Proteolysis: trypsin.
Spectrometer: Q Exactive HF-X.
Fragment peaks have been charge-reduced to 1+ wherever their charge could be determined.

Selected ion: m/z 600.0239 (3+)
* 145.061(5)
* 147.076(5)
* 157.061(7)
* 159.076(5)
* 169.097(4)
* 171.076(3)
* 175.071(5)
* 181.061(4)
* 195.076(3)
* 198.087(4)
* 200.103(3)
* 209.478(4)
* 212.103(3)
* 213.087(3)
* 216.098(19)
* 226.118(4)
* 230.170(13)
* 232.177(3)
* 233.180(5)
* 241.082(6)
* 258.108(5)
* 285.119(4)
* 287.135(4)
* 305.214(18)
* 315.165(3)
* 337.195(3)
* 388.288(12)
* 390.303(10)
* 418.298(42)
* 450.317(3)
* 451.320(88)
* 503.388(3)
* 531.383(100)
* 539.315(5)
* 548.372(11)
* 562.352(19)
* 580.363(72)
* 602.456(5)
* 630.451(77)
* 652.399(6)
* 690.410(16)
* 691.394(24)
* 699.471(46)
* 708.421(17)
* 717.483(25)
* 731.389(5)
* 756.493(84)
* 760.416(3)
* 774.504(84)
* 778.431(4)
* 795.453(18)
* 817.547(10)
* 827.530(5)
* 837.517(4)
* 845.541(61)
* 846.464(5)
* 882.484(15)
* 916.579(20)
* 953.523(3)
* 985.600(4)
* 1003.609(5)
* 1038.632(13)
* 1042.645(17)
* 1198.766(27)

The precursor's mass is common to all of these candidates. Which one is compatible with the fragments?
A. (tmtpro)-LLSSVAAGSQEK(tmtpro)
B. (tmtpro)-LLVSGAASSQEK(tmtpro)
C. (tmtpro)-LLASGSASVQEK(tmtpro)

The answer is B.

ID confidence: 0.99
What each peak is: int SG (145.061), int SS-CO (147.076), int SS-H2O (157.061), int AS (159.076), int SS (175.071), int SQ-H2O (198.087), int GAA (200.103), int SQ (216.098), int QE (258.108), int SGAA (287.135), intact tag (305.214), int VSGA (315.165), a(1)+ (390.303), b(1)+ (418.298), y(1)+ (451.320), a(2)+ (503.388), b(2)+ (531.383), y(2)-H2O+ (562.352), y(2)+ (580.363), a(3)+ (602.456), b(3)+ (630.451), y(3)-H2O+ (690.410), y(3)-NH3+ (691.394), b(4)-H2O+ (699.471), y(3)+ (708.421), b(4)+ (717.483), b(5)-H2O+ (756.493), b(5)+ (774.504), y(4)-NH3+ (778.431), y(4)+ (795.453), a(6)+ (817.547), b(6)-H2O+ (827.530), b(6)+ (845.541), y(5)+ (882.484), b(7)+ (916.579), y(6)+ (953.523), b(8)-H2O+ (985.600), b(8)+ (1003.609)